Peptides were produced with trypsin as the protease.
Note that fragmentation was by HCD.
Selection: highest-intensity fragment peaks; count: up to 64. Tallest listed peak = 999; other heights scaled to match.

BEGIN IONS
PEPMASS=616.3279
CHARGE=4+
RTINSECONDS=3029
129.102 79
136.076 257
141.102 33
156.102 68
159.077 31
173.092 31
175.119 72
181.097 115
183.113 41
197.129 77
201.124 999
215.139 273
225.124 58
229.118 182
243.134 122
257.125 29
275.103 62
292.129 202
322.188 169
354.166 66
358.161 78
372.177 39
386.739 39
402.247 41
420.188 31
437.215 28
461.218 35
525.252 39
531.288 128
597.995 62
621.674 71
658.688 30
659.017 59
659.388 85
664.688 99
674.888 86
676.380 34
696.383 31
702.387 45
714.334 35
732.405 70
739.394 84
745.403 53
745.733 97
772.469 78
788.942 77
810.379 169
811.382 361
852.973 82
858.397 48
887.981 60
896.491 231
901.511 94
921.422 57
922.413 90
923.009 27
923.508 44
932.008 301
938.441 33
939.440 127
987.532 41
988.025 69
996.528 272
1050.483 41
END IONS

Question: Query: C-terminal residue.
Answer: R = arginine.

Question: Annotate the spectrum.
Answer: immonium Y 136.076; int. AS 159.077; y1 175.119; a2 201.124; int. IE-CO 215.139; int. IE-H2O 225.124; b2 229.118; int. IE 243.134; int. ELE-H2O 354.166; b3 358.161; int. ELE 372.177; y6²⁺ 386.739; y3 402.247; y4 531.288; y14³⁺ 597.995; y15³⁺ 621.674; y5 659.388; y16³⁺ 664.688; y10²⁺ 674.888; y17³⁺ 702.387; y11²⁺ 732.405; y18³⁺ 745.403; y18³⁺ iso1 745.733; y6 772.469; y12²⁺ 788.942; y13²⁺ 852.973; y14-NH3²⁺ 887.981; y14²⁺ 896.491; y7 901.511; y15-H2O²⁺ 923.009; y15-H2O²⁺ iso1 923.508; y15²⁺ 932.008; y16-H2O²⁺ 987.532; y16-NH3²⁺ 988.025; y16²⁺ 996.528

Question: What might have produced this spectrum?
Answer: {"DIELEASQLDRYKELKEQVR": "confident, 99%"}
Likely interfering peptide: YQQPFEDFR, charge 2, m/z 615.28; its peaks: b2 292.129; y2 322.188; b3 420.188; y3 437.215; y6 810.379; y7 938.441